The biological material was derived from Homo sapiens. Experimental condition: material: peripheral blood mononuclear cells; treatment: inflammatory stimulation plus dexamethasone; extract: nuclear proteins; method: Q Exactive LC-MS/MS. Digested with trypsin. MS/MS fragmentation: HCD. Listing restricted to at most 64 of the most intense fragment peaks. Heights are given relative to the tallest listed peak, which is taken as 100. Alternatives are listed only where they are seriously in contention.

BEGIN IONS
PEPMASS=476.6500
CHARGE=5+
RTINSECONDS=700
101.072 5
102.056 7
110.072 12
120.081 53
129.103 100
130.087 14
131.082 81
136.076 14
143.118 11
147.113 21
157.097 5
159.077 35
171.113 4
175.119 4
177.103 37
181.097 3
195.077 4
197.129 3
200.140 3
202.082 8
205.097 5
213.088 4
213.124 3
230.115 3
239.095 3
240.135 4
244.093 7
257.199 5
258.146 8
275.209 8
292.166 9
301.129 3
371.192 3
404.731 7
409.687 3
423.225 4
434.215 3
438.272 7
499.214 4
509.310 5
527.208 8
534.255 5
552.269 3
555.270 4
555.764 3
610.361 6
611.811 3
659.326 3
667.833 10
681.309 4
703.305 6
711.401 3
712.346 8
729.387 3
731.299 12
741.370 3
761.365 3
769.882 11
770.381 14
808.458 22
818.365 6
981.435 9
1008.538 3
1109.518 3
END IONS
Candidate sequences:
  IKKTQDQ[Deamidated]ISNIKYHEEFEK (confidence 0.50)
  IKKTQ[Deamidated]DQISNIKYHEEFEK (confidence 0.40)
  IKKTQDQISN[Deamidated]IKYHEEFEK (confidence 0.05)
The site of the modification is ambiguous.
Taxon: Homo sapiens | Neutral mass: 2378.214 Da
Assignments (best match): imm. Q = 101.072 | imm. E = 102.056 | imm. H = 110.072 | imm. F = 120.081 | y1-H2O = 129.103 | y1-NH3 = 130.087 | imm. Y = 136.076 | y1 = 147.113 | y2-H2O = 258.146 | y6^2 = 409.687 | y3 = 423.225 | y4-H2O = 534.255 | y4 = 552.269 | y8^2 = 555.270 | y9^2 = 611.811 | y5 = 681.309 | y11^2 = 712.346 | y6 = 818.365 | y7 = 981.435 | y8 = 1109.518